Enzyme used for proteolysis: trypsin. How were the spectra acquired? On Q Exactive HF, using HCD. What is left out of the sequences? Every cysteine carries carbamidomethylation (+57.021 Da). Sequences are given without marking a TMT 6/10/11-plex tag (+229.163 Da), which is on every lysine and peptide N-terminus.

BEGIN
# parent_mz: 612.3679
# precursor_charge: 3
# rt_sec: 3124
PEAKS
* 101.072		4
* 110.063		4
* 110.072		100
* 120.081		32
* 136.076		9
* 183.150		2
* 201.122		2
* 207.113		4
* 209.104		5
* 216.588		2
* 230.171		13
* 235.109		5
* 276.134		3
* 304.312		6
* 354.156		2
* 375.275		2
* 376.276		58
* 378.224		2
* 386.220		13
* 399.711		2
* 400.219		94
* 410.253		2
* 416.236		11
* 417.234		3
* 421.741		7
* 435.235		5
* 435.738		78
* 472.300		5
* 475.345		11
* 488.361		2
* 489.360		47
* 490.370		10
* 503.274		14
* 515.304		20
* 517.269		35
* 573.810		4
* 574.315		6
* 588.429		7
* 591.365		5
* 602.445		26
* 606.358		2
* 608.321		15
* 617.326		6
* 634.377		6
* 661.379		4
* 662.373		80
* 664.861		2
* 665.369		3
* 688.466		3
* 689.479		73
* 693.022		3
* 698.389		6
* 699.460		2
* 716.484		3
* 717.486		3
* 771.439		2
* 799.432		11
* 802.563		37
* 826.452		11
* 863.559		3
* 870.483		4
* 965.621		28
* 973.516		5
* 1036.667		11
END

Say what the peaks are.
y1 +K (376.276) | y2 +L (489.360) | y3 +L (602.445) | y4 +S (689.479) | y5 +L (802.563) | y6 +Y (965.621) | y7 +A (1036.667) | b2 +AD (416.236) | b3 +V (515.304) | b4 +F (662.373) | b5 +H (799.432) | b5 2+ (400.219) | b6 2+ +A (435.738) | b7 2+ +Y (517.269) | b8 2+ +L (573.810) | b9 2+ +S (617.326) | b9-H2O 2+ (608.321) | b10-H2O 2+ (664.861) | a4 (634.377) | a5 (771.439) | precursor-H2O 3+ (606.358) | int. LS (201.122) | int. AY-CO (207.113) | int. HA (209.104) | int. AY (235.109) | immonium H (110.072) | immonium F (120.081) | immonium Y (136.076) | cleaved tag (230.171) | b10-H2O 2+ isotope (665.369)

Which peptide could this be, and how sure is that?
1. ADVFHAYLSLLK (99%)

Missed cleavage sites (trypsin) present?
No.

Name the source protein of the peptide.
Cullin-associated NEDD8-dissociated protein 1 (Cand1, P97536), residues 392 to 403.

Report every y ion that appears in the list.
y1, y2, y3, y4, y5, y6 and y7.